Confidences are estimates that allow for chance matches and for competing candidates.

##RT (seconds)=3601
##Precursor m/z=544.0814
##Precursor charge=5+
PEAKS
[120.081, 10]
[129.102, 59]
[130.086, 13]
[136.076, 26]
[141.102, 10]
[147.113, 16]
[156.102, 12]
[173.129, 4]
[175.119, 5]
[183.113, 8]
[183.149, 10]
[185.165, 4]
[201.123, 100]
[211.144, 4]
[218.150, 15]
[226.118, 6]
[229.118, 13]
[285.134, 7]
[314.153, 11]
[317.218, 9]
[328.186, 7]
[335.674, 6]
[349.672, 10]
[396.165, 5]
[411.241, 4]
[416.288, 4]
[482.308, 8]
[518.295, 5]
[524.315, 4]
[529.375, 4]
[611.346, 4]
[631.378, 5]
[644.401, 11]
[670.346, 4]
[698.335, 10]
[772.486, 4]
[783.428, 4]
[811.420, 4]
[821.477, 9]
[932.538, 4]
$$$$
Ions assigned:
201.12  a2
129.10  y1-H2O
147.11  y1
218.15  y2
130.09  y1-NH3
229.12  b2
644.40  y6
120.08  imm. F
183.15  internal-PL-CO
317.22  y3
285.13  internal-FH
328.19  internal-DLV
211.14  internal-PL
529.38  y5
772.49  y7
416.29  y4
524.32  y14+++
Call: DIQFHTDDSSPLKDIMTKDLVVAK
Reliability: fairly confident
Modifications: none
Chemical formula: C119H194N30O40S
Intensity explained: 63%
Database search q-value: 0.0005
Stretches of unproven order: D1-I2, Q3-S10, P11-T17

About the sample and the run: Digestion of the proteins employed trypsin. Acquired on Q Exactive with HCD.